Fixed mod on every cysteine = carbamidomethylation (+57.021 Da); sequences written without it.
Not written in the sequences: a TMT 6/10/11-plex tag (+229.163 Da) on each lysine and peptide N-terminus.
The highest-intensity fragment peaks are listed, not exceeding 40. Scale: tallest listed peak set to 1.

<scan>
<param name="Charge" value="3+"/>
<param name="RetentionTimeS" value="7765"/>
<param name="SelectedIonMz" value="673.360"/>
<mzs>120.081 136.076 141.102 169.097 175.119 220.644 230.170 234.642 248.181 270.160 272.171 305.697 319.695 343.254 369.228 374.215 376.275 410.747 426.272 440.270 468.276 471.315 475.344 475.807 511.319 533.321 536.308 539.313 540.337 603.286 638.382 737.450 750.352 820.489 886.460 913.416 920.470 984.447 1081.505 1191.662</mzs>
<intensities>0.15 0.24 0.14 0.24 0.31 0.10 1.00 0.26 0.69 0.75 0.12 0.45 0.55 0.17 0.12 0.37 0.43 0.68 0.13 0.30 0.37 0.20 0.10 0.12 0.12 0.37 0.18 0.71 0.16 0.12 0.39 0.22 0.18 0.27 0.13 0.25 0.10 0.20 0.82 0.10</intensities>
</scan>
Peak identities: 120.081 is imm(F), 136.076 is imm(Y), 141.102 is int PA-CO, 169.097 is int PA, 175.119 is y1, 230.170 is intact tag, 234.642 is b2^2+, 270.160 is b3^2+, 319.695 is b4^2+, 369.228 is b5^2+, 374.215 is y3, 410.747 is b6-H2O^2+, 468.276 is b2, 511.319 is a3, 539.313 is b3, 603.286 is y5, 638.382 is b4, 737.450 is b5, 750.352 is y6, 820.489 is b6-H2O, 913.416 is y7, 984.447 is y8, 1081.505 is y9
Sequence: THAVVTVPAYFNDAQR
Certainty: 0.99
Close rivals: none
Mods: only the fixed ones; Elemental formula: C88[13C]4H141N24[15N]O26; Share of listed intensity explained: 69%; Bonds covered: 11 of 15; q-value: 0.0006; Protein's organism: Homo sapiens

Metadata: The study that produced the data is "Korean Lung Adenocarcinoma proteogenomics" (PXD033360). The biological material was derived from Homo sapiens. The sample: material: lung tissue; clinical group: never-smoker lung adenocarcinoma without EGFR or ALK alteration; extract: tryptic peptides, high-pH reversed-phase fraction, global proteome; fraction: 1. The sample was digested using trypsin. Mass spectrometer Q Exactive, fragmentation HCD.